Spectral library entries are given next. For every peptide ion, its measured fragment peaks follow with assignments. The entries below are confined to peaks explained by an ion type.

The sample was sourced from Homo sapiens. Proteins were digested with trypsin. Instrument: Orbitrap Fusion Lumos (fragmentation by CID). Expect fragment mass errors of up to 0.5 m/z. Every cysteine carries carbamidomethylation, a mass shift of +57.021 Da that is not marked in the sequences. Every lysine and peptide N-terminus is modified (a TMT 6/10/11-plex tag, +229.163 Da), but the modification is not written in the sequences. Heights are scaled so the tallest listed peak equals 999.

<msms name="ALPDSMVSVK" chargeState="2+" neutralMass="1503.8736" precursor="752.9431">
<Mz>301.3 376.4 386.4 414.3 415.3 562.5 626.4 713.5 714.3 879.6 1091.7</Mz>
<i>81 77 33 143 54 62 113 999 101 79 136</i>
<label>"b1" "y1" "a2" "b2" "b2 isotope" "y3" "b4" "b5" "b5 isotope" "y6" "y8"</label>
</msms>
Estimated probability: 95%

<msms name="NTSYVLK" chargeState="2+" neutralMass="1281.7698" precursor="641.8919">
<Mz>344.2 376.3 445.4 489.4 490.6 532.3 588.6 633.3 695.5 751.6 794.5 838.5 907.5 939.5</Mz>
<i>101 277 117 228 80 88 174 999 134 158 186 230 222 107</i>
<label>"b1" "y1" "b2" "y2" "y2 isotope" "b3" "y3" "precursor-H2O²⁺" "b4" "y4" "b5" "y5" "b6" "y6"</label>
</msms>
Estimated probability: 99%

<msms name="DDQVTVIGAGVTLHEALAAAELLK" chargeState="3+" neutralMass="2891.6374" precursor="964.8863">
<Mz>376.3 489.4 529.4 602.5 698.1 731.5 732.4 802.6 803.7 818.7 873.6 874.6 883.2 887.4 888.5 918.8 944.7 945.7 947.3 975.3 1000.5 1001.7 1010.8 1046.4 1057.4 1081.9 1128.7 1146.4 1202.9 1257.8 1258.9 1284.7 1394.7 1498.9</Mz>
<i>236 251 122 149 189 312 127 459 228 421 534 297 650 257 149 963 588 244 164 318 159 263 958 999 310 571 427 674 617 313 316 128 255 137</i>
<label>"y1" "y2" "y8²⁺ or b8²⁺" "y3" "y11²⁺" "y4" "y4 isotope" "y5" "y5 isotope" "b14²⁺" "y6" "y6 isotope" "y15²⁺ or b15²⁺" "b6" "b6 isotope" "y16²⁺ or b16²⁺" "y7" "y7 isotope" "y17²⁺" "b17²⁺" "b7" "b18-H2O²⁺" "b18²⁺" "b19²⁺" "b8 or y8" "b20²⁺" "y9 or b9" "b21²⁺" "b22²⁺" "y10" "b23²⁺" "b11" "y11" "b13"</label>
</msms>
Estimated probability: 99%

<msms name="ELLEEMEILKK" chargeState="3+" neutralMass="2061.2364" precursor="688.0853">
<Mz>359.3 376.4 423.9 480.4 545.2 585.6 610.4 675.1 714.4 716.6 733.6 739.6 796.2 846.5 852.7 1103.6</Mz>
<i>243 768 214 648 284 277 620 433 282 213 364 549 215 316 999 523</i>
<label>"b1" "y1" "y3²⁺" "y4²⁺" "y5²⁺" "b3" "y6²⁺" "y7²⁺" "b4" "y2-NH3" "y2" "y8²⁺" "y9²⁺" "y3" "y10²⁺" "b7"</label>
</msms>
Estimated probability: 99%